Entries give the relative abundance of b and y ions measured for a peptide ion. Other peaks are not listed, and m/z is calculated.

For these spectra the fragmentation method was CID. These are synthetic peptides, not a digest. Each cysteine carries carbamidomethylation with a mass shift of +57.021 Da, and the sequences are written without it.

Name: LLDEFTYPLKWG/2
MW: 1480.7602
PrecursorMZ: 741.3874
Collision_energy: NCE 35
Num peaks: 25
227.175 2 b2
262.119 20 y2
342.202 4 b3
390.214 18 y3
432.734 1 y7^2
471.245 4 b4
503.298 3 y4
506.269 1 y8^2
600.350 100 y5
610.832 3 b10^2
618.313 9 b5
628.303 4 y10^2
684.845 3 y11^2
703.871 51 b11^2
719.361 11 b6
763.414 29 y6
864.461 58 y7
882.424 51 b7
979.477 2 b8
1011.530 13 y8
1092.561 19 b9
1140.572 6 y9
1220.656 57 b10
1255.599 22 y10
1368.683 1 y11

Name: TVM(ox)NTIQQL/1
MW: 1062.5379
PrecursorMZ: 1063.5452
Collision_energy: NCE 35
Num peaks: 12
348.159 2 b3
388.219 7 y3
462.202 6 b4
501.303 4 y4
563.249 22 b5
602.351 4 y5
676.333 43 b6
716.394 7 y6
804.392 33 b7
863.429 34 y7
932.451 100 b8
962.498 1 y8

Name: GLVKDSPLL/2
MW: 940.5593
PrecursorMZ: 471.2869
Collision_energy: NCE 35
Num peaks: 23
132.102 1 y1
171.113 7 b2
199.642 1 b4^2
245.186 2 y2
257.155 1 b5^2
270.181 5 b3
300.671 1 b6^2
336.700 1 y6^2
342.239 12 y3
349.198 39 b7^2
386.234 4 y7^2
398.276 3 b4
405.740 39 b8^2
429.271 2 y4
442.776 1 y8^2
513.303 2 b5
544.298 3 y5
600.335 14 b6
672.393 15 y6
697.388 6 b7
771.461 29 y7
810.472 100 b8
884.545 1 y8

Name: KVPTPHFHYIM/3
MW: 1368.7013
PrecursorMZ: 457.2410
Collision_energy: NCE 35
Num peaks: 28
150.058 14 y1
163.115 1 b3^2
228.171 3 b2
263.142 7 y2
282.136 1 y4^2
325.223 1 b3
330.695 2 b6^2
404.229 1 b7^2
424.200 2 y6^2
426.206 2 y3
426.271 2 b4
472.726 17 y7^2
472.759 17 b8^2
523.250 2 y8^2
523.324 2 b5
554.290 45 b9^2
563.265 7 y4
571.776 53 y9^2
610.832 100 b10^2
621.310 19 y10^2
660.383 1 b6
710.333 2 y5
807.451 1 b7
847.392 1 y6
944.445 2 y7
944.510 2 b8
1045.492 1 y8
1142.545 1 y9

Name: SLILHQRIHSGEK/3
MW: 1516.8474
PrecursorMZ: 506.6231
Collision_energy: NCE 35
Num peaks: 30
147.113 1 y1
167.092 1 y3^2
201.123 8 b2
276.155 1 y2
279.138 1 y5^2
314.207 5 b3
333.177 1 y3
335.680 1 y6^2
413.730 2 y7^2
420.209 2 y4
424.759 3 b7^2
427.292 2 b4
477.759 14 y8^2
481.301 2 b8^2
546.289 19 y9^2
549.830 1 b9^2
557.268 2 y5
564.350 3 b5
602.831 56 y10^2
621.857 1 b11^2
659.373 100 y11^2
670.352 1 y6
686.378 18 b12^2
692.409 1 b6
715.915 1 y12^2
826.453 1 y7
848.510 1 b7
954.512 1 y8
961.594 1 b8
1091.570 1 y9